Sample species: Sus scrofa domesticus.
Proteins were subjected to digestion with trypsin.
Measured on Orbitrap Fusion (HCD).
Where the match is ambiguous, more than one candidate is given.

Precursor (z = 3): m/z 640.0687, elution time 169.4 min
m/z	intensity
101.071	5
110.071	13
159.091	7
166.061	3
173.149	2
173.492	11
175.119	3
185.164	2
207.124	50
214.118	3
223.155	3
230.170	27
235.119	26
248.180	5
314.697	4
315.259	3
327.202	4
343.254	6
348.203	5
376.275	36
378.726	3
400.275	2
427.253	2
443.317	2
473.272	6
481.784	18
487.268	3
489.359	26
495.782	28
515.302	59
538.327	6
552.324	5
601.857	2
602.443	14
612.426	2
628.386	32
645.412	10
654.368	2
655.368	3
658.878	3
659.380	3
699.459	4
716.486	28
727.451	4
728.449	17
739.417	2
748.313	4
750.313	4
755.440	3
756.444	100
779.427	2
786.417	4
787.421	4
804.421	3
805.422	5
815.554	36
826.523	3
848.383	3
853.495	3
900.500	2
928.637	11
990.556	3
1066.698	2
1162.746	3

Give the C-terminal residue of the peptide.
Lysine, symbol K.

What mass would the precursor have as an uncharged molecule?
With 1.00728 as the proton mass, (m/z − 1.00728) × 3 = 1917.184 Da.

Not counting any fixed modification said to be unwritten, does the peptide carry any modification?
Yes, as follows: a TMT 6/10/11-plex tag on the N-terminus and a TMT 6/10/11-plex tag on K13.

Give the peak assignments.
| m/z | ion |
|---|---|
| 376.28 | y1 |
| 489.36 | y2 |
| 602.44 | y3 |
| 716.49 | y4 |
| 815.55 | y5 |
| 928.64 | y6 |
| 1162.75 | y8 |
| 343.25 | b1 |
| 400.28 | b2 |
| 515.30 | b3 |
| 628.39 | b4 |
| 756.44 | b5 |
| 853.50 | b6 |
| 990.56 | b7 |
| 495.78 | b7^2 |
| 552.32 | b8^2 |
| 601.86 | b9^2 |
| 658.88 | b10^2 |
| 699.46 | y4-NH3 |
| 739.42 | b5-NH3 |
| 487.27 | b7-NH3^2 |
| 315.26 | a1 |
| 728.45 | a5 |
| 207.12 | internal-PH-CO |
| 214.12 | internal-VN |
| 235.12 | internal-PH |
| 327.20 | internal-IVN |
| 348.20 | internal-PHI |
| 101.07 | immonium Q |
| 110.07 | immonium H |
| 230.17 | tag ion |
| 659.38 | b10^2 isotope |

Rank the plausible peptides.
(tmt)-IGDLQPHIVNLLK(tmt)
Estimated confidence: very strong, 99%